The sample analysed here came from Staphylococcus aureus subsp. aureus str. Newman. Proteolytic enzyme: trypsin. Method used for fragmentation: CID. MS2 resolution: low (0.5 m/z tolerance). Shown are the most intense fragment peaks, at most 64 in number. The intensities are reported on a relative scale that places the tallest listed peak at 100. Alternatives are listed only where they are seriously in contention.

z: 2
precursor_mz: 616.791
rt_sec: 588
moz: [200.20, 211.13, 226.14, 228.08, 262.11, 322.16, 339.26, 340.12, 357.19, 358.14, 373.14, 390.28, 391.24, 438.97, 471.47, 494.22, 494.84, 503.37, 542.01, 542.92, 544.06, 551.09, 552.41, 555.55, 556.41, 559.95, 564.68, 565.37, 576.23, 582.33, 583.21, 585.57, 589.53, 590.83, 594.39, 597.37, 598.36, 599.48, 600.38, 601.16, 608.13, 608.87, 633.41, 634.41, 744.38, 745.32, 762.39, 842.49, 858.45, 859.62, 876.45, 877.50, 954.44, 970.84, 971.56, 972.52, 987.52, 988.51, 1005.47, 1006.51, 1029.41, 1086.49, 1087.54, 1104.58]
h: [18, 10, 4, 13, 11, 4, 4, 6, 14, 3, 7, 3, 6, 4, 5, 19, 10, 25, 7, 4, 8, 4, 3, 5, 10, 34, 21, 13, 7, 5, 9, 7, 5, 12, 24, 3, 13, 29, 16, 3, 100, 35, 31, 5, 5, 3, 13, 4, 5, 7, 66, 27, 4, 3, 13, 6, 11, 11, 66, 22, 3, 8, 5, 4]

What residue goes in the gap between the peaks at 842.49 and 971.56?
A residue mass of 129.04, that of glutamate (E), matches the observed gap of 129.07.

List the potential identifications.
NLENEGK[+57.0215]EDK
Chance of being right: 90%

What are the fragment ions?
200.20 a2+, 211.13 b2-NH3+, 228.08 b2+, 262.11 y2+, 339.26 b3-H2O+, 340.12 b3-NH3+, 357.19 b3+, 358.14 b3+ iso1, 391.24 y3+, 438.97 y7++, 503.37 y8++, 544.06 b9++, 559.95 y9++, 576.23 y4+, 582.33 b5-H2O+, 583.21 b5-NH3+, 608.13 precursor-H2O++, 633.41 y5+, 634.41 y5+ iso1, 744.38 y6-H2O+, 762.39 y6+, 842.49 b7+, 858.45 y7-H2O+, 876.45 y7+, 877.50 y7+ iso1, 954.44 b8-NH3+, 971.56 b8+, 972.52 b8+ iso1, 987.52 y8-H2O+, 1005.47 y8+, 1006.51 y8+ iso1, 1086.49 b9+, 1087.54 b9+ iso1

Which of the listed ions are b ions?
b2, b3, b7, b8 and b9.